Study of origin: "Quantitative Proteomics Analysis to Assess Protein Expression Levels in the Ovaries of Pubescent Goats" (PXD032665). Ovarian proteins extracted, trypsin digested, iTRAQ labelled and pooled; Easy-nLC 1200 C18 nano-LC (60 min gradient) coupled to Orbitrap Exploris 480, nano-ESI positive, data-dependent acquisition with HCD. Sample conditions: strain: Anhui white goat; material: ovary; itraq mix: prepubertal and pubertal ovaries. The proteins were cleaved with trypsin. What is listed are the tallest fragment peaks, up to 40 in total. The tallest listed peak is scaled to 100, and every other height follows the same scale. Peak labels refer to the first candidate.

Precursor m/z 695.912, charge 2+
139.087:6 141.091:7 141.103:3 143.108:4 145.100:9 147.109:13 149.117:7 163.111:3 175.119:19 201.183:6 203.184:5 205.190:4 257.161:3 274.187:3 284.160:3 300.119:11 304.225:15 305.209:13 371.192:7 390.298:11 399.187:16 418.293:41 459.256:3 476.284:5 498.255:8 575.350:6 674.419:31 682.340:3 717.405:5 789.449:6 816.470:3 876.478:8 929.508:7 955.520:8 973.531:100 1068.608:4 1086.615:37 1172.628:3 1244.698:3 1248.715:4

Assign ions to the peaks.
{"175.119": "y1 +R", "274.187": "y2 +V", "476.284": "y4 +TT", "575.350": "y5 +V", "674.419": "y6 +V", "789.449": "y7 +D", "876.478": "y8 +S", "973.531": "y9 +P", "418.293": "b1 +[iTRAQ8plex]-L", "717.405": "b4 +PSD", "816.470": "b5 +V", "257.161": "y2-17", "459.256": "y4-17", "955.520": "y9-18", "390.298": "a1", "300.119": "internal PSD", "399.187": "internal PSDV", "498.255": "internal PSDVV"}

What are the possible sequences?
* [iTRAQ8plex]-LPSDVVTTVR (near certain, 99%)

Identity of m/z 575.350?
The m/z 575.350 peak is y5, meaning the last 5 residues (VTTVR), charge 1+.